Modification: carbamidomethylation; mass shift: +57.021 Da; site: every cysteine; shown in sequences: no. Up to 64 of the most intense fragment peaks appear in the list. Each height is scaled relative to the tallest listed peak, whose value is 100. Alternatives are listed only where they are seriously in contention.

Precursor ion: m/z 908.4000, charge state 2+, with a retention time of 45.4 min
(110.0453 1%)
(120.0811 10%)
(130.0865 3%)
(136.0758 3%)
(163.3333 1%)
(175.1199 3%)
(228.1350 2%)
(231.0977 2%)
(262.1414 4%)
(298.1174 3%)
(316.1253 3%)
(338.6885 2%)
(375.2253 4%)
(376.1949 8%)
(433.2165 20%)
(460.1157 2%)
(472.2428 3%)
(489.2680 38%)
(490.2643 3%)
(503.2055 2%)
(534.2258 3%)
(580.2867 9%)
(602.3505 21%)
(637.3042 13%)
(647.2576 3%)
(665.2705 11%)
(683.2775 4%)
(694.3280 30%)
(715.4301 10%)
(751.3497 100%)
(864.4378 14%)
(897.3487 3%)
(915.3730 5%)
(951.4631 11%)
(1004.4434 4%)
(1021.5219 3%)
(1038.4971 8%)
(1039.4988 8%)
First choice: [+43.0058]-GGGSGGGFSASSLGGGFGGGSR (high, 90%)
Chemical formula: C73H110N26O29
Precursor mass error: -4.3 ppm
Protein: Keratin, type I cytoskeletal 9 (KRT9, P35527)
Residues: 74-95
Organism: Homo sapiens
Measured neutral mass: 1814.785 Da
Fragment ions: 120.0811: F immonium; 175.1199: y1; 228.1350: internal-LGG; 376.1949: y4; 433.2165: y5; 580.2867: y6; 637.3042: y7; 694.3280: y8; 751.3497: y9; 864.4378: y10; 951.4631: y11; 1038.4971: y12; 1039.4988: y12 M+1

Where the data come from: The sample was sourced from Homo sapiens. Precursor fragmentation: HCD.